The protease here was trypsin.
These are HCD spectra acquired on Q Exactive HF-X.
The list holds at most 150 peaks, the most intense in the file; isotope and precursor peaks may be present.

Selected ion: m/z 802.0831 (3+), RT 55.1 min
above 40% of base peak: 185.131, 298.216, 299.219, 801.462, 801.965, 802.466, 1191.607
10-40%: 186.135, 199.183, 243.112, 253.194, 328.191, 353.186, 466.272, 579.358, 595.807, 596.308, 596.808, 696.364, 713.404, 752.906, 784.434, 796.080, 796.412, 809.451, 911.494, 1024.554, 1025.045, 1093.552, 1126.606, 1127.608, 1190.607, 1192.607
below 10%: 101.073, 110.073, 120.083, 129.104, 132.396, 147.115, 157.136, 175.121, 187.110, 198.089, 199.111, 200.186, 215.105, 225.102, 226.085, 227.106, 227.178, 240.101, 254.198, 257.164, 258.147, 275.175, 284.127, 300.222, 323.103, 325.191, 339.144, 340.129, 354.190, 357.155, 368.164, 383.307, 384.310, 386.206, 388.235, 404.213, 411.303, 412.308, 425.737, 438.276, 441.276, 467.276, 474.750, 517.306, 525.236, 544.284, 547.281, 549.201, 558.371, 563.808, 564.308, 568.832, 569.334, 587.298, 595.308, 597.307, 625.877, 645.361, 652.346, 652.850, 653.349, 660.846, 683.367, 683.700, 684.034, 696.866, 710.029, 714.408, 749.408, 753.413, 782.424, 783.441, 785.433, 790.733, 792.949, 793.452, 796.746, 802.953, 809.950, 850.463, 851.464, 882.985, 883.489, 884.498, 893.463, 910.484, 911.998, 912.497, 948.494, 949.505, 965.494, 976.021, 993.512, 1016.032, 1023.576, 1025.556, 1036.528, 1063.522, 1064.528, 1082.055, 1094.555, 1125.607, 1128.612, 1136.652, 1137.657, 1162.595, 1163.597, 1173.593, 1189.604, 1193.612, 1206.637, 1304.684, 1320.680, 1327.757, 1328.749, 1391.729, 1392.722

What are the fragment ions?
[(175.121, "y1"), (388.235, "y3"), (713.404, "y6"), (850.463, "y7"), (425.737, "y7^2+"), (965.494, "y8"), (1036.528, "y9"), (1093.552, "y10"), (547.281, "y10^2+"), (1206.637, "y11"), (1320.680, "y12"), (660.846, "y12^2+"), (1391.729, "y13"), (696.364, "y13^2+"), (752.906, "y14^2+"), (809.451, "y15^2+"), (882.985, "y16^2+"), (911.494, "y17^2+"), (976.021, "y18^2+"), (1024.554, "y19^2+"), (683.367, "y19^3+"), (243.112, "b2"), (357.155, "b3"), (257.164, "y2-NH3"), (1189.604, "y11-NH3"), (595.308, "y11-NH3^2+"), (1016.032, "y19-NH3^2+"), (225.102, "b2-H2O"), (226.085, "b2-NH3"), (339.144, "b3-H2O"), (340.129, "b3-NH3"), (101.073, "a1"), (796.080, "precursor-H2O^3+"), (284.127, "int PEG"), (298.216, "int LIA"), (544.284, "int PEGFL"), (110.073, "Imm-H"), (120.083, "Imm-F"), (299.219, "int LIA iso1"), (300.222, "int LIA iso2"), (683.700, "y19^3+ iso1"), (684.034, "y19^3+ iso2"), (696.866, "y13^2+ iso1"), (714.408, "y6 iso1"), (753.413, "y14^2+ iso1"), (796.412, "precursor-H2O^3+ iso1"), (796.746, "precursor-H2O^3+ iso2"), (809.950, "y15^2+ iso1"), (851.464, "y7 iso1"), (883.489, "y16^2+ iso1"), (911.998, "y17^2+ iso1"), (912.497, "y17^2+ iso2"), (1094.555, "y10 iso1"), (1392.722, "y13 iso1")]

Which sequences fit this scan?
QNNPEGFLIANLGADHPIDNVR, probability 0.99